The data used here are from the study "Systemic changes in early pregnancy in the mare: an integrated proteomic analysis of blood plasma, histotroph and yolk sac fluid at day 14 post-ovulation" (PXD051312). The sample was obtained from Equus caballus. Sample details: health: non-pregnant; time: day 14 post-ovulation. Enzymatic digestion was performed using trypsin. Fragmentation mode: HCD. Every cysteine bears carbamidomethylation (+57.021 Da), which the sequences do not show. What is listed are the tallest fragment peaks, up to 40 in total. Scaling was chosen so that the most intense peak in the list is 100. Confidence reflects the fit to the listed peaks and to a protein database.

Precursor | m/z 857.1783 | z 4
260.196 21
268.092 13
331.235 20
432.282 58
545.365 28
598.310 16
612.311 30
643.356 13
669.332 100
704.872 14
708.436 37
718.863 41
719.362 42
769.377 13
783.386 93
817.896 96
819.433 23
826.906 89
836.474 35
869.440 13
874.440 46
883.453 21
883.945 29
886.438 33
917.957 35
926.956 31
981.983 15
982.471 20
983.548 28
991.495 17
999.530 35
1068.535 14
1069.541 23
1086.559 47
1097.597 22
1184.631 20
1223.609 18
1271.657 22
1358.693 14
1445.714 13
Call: SVRNSVNELSHNVESISQSSSSNFQYITALK, 0.99
Molecular formula: C145H233N43O53; Theoretical neutral mass: 3424.6859 Da; Explained intensity: 89%; Cleavages seen: 23 of 30; Protein match: Fibrinogen beta chain (FGB, F6PH38); Protein positions: 126-156; Taxon: Equus caballus
Fragment assignments:
mz,ion
260.196,y2 +LK
331.235,y3 +A
432.282,y4 +T
545.365,y5 +I
708.436,y6 +Y
836.474,y7 +Q
983.548,y8 +F
1097.597,y9 +N
1184.631,y10 +S
1271.657,y11 +S
1358.693,y12 +S
1445.714,y13 +S
643.356,b6
886.438,b8 +NE
999.530,b9 +L
1086.559,b10 +S
1223.609,b11 +H
612.311,b11(2+)
669.332,b12(2+) +N
718.863,b13(2+) +V
783.386,b14(2+) +E
826.906,b15(2+) +S
883.453,b16(2+) +I
926.956,b17(2+) +S
1068.535,b10-18
1069.541,b10-17
817.896,b15-18(2+)
874.440,b16-18(2+)
917.957,b17-18(2+)
981.983,b18-18(2+)
982.471,b18-17(2+)
719.362,b13(2+) isotope